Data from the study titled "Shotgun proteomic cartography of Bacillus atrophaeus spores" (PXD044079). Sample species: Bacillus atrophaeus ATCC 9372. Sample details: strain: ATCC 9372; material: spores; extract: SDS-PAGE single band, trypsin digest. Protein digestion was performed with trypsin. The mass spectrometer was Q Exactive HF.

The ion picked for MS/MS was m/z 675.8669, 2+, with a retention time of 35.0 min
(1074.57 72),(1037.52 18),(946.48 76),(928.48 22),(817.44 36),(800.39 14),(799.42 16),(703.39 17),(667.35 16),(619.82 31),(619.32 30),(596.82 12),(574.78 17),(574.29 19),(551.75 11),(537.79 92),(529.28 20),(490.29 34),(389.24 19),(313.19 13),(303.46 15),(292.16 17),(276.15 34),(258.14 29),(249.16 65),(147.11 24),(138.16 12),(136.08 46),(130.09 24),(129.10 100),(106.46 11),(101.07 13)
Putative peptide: LYKENNVTIEK (prob. 99%)
Mods: none
Chemical formula: C60H99N15O20
Precursor mass error: +0.1 ppm
Backbone bonds with an ion: 9 of 10
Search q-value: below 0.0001
Protein: Probable manganese-dependent inorganic pyrophosphatase (ppaC, A0ABM5M2X3)
Residues: 126-136
Neutral mass: 1349.719 Da
Fragment assignments:
y1	147.11
y2	276.15
y3	389.24
y4	490.29
y6	703.39
y7	817.44
y8	946.48
y9	1074.57
y9^2+	537.79
y10^2+	619.32
y1-H2O	129.10
y1-NH3	130.09
y2-H2O	258.14
y8-H2O	928.48
y9-NH3^2+	529.28
a2	249.16
precursor-NH3^2+	667.35
int. YK	292.16
imm Y	136.08
y10^2+ isotope	619.82